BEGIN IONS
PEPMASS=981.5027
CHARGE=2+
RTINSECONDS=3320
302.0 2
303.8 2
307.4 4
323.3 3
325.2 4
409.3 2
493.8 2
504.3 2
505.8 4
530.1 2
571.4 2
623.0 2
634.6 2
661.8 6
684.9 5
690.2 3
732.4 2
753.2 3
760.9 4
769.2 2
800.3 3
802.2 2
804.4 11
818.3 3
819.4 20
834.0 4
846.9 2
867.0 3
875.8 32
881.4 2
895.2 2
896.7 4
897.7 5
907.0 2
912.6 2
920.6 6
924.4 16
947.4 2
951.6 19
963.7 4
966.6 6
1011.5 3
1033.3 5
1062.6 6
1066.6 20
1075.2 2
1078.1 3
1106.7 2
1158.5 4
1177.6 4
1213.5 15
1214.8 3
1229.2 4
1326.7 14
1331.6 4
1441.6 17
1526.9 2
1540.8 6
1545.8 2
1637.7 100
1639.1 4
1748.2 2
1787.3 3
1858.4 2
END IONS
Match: NPLPVDIFDFNC(cam)LIER
Conf.: 0.90
Also possible: none
Mods: carbamidomethylation on C12; Elemental formula: C89H136N22O26S; Calculated mass: 1960.9717 Da; Precursor error: +9.8 ppm; Intensity explained: 69%; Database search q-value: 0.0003; Observed mass: 1960.991 Da
Marked peaks:
307.4 b3-H2O+
325.2 b3+
504.3 b5-NH3+
690.2 y5+
804.4 y6+
819.4 y13++
867.0 y14-H2O++
875.8 y14++
896.7 b8+
924.4 y15++
951.6 y7+
1011.5 b9+
1066.6 y8+
1158.5 b10+
1213.5 y9+
1326.7 y10+
1441.6 y11+
1540.8 y12+
1545.8 b13+
1637.7 y13+

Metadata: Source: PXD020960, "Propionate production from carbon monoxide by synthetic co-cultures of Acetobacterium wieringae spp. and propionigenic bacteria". Species listed for the study: Acetobacterium wieringae and Anaerotignum neopropionicum DSM 3847. Experimental condition: strain: Acetobacterium wieringae strain JM + Anaerotignum neopropionicum DSM 3847; material: cell pellet; treatment: carbon monoxide with 20 mM acetate; medium: basal medium with 1 mM formate, 0.1 g/L yeast extract, 20 mM acetate, CO/N2/CO2 (50:30:20) headspace; time: day 4; extract: SDS lysate, in-gel trypsin digest; fraction: gel slice 1. The enzyme used for digestion was trypsin. Peptides were fragmented with CID and the spectra were recorded on LTQ Orbitrap. Fragments were measured at unit resolution, so match them within 0.5 m/z.